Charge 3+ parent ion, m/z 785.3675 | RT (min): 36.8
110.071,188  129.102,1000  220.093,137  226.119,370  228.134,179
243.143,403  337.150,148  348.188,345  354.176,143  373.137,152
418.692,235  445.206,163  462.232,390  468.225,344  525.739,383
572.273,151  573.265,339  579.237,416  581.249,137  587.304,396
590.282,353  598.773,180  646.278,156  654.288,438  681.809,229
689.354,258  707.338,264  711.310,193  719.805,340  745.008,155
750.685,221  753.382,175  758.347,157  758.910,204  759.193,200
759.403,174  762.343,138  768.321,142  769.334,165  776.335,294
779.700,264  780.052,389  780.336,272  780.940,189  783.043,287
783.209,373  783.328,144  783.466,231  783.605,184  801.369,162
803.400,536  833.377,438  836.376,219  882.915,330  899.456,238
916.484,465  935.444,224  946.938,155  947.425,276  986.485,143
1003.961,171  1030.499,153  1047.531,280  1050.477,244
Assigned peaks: 220.093 y(2)+, 348.188 y(3)+, 462.232 y(4)+, 590.282 y(5)+, 689.354 y(6)+, 803.400 y(7)+, 916.484 y(8)+, 1047.531 y(9)+, 579.237 b(5)+, 707.338 b(6)+, 354.176 b(6)++, 836.376 b(7)+, 418.692 b(7)++, 935.444 b(8)+, 468.225 b(8)++, 1050.477 b(9)+, 525.739 b(9)++, 654.288 b(11)++, 719.805 b(12)++, 833.377 b(14)++, 882.915 b(15)++, 946.938 b(16)++, 1003.961 b(17)++, 445.206 y(4)-NH3+, 572.273 y(5)-H2O+, 573.265 y(5)-NH3+, 899.456 y(8)-NH3+, 1030.499 y(9)-NH3+, 581.249 b(10)-H2O++, 779.700 parent-NH3+++, 228.134 internal LN, 243.143 internal NK, 373.137 internal DEQ
Top candidate: GRM[+15.9949]SMKEVDEQMLNVQNKNS
Conf.: 0.60
Not ruled out: GRMSM[+15.9949]KEVDEQMLNVQNKNS (0.35)

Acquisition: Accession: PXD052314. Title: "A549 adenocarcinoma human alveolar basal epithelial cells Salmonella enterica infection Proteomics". Species listed for the study: Escherichia coli and Homo sapiens. Experimental condition: strain: A549; material: cells. The peptides were analyzed without enzymatic digestion. Recorded with HCD fragmentation (instrument: Orbitrap Exploris 480).